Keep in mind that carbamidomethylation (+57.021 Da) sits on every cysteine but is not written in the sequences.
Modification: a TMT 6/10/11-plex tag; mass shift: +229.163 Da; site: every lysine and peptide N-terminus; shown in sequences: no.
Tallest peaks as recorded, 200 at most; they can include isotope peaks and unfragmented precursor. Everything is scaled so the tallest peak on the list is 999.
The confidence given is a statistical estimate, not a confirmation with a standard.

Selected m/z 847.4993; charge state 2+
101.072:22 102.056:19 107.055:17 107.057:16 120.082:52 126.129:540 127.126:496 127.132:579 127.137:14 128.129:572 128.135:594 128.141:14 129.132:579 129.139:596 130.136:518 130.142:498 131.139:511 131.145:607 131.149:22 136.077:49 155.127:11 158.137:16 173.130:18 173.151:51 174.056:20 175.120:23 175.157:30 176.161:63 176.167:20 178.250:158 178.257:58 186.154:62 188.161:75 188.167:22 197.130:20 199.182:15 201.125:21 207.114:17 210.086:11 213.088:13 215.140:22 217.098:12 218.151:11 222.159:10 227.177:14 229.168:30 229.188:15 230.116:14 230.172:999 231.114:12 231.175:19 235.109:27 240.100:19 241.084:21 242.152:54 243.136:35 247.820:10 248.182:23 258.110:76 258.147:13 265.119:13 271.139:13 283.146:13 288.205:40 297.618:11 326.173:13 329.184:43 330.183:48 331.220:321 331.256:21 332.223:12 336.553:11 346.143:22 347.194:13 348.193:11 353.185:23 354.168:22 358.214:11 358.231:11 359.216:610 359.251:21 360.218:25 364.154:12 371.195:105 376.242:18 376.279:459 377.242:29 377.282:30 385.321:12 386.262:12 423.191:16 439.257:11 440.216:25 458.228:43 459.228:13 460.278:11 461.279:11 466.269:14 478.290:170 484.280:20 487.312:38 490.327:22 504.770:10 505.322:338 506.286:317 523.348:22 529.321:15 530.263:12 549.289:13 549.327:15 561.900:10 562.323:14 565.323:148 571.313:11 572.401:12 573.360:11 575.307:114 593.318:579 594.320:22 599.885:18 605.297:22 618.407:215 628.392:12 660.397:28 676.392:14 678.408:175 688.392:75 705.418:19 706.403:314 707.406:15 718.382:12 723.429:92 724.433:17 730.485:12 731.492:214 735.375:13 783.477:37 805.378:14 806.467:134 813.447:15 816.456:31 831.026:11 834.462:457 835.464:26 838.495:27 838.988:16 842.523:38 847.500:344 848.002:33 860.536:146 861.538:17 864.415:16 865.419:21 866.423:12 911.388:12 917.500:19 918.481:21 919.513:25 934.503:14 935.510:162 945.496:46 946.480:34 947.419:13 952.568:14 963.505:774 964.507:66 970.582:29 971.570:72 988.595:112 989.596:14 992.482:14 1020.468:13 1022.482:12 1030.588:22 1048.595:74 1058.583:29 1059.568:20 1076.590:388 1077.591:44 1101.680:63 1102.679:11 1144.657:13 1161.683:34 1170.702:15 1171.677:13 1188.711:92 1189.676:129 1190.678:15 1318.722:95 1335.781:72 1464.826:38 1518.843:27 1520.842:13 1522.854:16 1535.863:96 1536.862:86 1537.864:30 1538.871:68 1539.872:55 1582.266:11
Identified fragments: 376.279 -> y1; 505.322 -> y2; 618.407 -> y3; 731.492 -> y4; 860.536 -> y5; 988.595 -> y6; 1101.680 -> y7; 1188.711 -> y8; 1335.781 -> y9; 359.216 -> b1; 506.286 -> b2; 593.318 -> b3; 706.403 -> b4; 834.462 -> b5; 963.505 -> b6; 1076.590 -> b7; 1189.676 -> b8; 1318.722 -> b9; 359.251 -> y1-NH3; 487.312 -> y2-H2O; 842.523 -> y5-H2O; 970.582 -> y6-H2O; 971.570 -> y6-NH3; 1170.702 -> y8-H2O; 575.307 -> b3-H2O; 688.392 -> b4-H2O; 816.456 -> b5-H2O; 945.496 -> b6-H2O; 946.480 -> b6-NH3; 1058.583 -> b7-H2O; 1059.568 -> b7-NH3; 331.220 -> a1; 478.290 -> a2; 565.323 -> a3; 678.408 -> a4; 806.467 -> a5; 935.510 -> a6; 1048.595 -> a7; 1161.683 -> a8; 838.495 -> precursor-H2O 2+; 847.500 -> precursor 2+; 173.130 -> SL-CO internal; 199.182 -> LI-CO internal; 201.125 -> SL internal; 207.114 -> FS-CO internal; 215.140 -> EL-CO internal; 217.098 -> FS-H2O internal; 227.177 -> LI internal; 230.116 -> QE-CO internal; 235.109 -> FS internal; 240.100 -> QE-H2O internal; 242.152 -> LQ internal; 243.136 -> EL internal; 258.110 -> QE internal; 329.184 -> SLQ internal; 330.183 -> FSL-H2O internal; 348.193 -> FSL internal; 353.185 -> LQE-H2O internal; 371.195 -> LQE internal; 458.228 -> SLQE internal; 484.280 -> LQEL internal; 101.072 -> imm Q; 102.056 -> imm E; 120.082 -> imm F; 230.172 -> intact tag; 126.129 -> reporter; 127.126 -> reporter; 127.132 -> reporter; 127.137 -> reporter; 128.129 -> reporter; 128.135 -> reporter; 128.141 -> reporter; 129.132 -> reporter; 129.139 -> reporter; 130.136 -> reporter; 130.142 -> reporter; 131.139 -> reporter; 131.145 -> reporter; 131.149 -> reporter; 231.175 -> intact tag isotope; 332.223 -> a1 isotope; 360.218 -> b1 isotope; 377.282 -> y1 isotope; 459.228 -> SLQE internal isotope; 594.320 -> b3 isotope; 707.406 -> b4 isotope; 835.464 -> b5 isotope; 848.002 -> precursor 2+ isotope; 861.538 -> y5 isotope; 964.507 -> b6 isotope; 989.596 -> y6 isotope; 1077.591 -> b7 isotope; 1102.679 -> y7 isotope; 1190.678 -> b8 isotope
Best match: EFSLQELIEK
Match confidence: 99%
PTMs: only the fixed ones
Monoisotopic mass: 1692.9704 Da
Intensity explained: 86%
Source protein: Uncharacterized protein (Dhaf_3062, B8G024)
Taxon: Desulfitobacterium hafniense
Neutral mass: 1692.984 Da

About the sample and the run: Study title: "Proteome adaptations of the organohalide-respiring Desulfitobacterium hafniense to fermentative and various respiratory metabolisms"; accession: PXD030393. Sample source (organism): Desulfitobacterium hafniense DCB-2. Sample details: strain: DCB-2; material: cells; extract: OFF-Gel peptide fraction; fraction: 01. Protein digestion was performed with trypsin. Peptides were fragmented with HCD and the spectra were recorded on Orbitrap Fusion Lumos.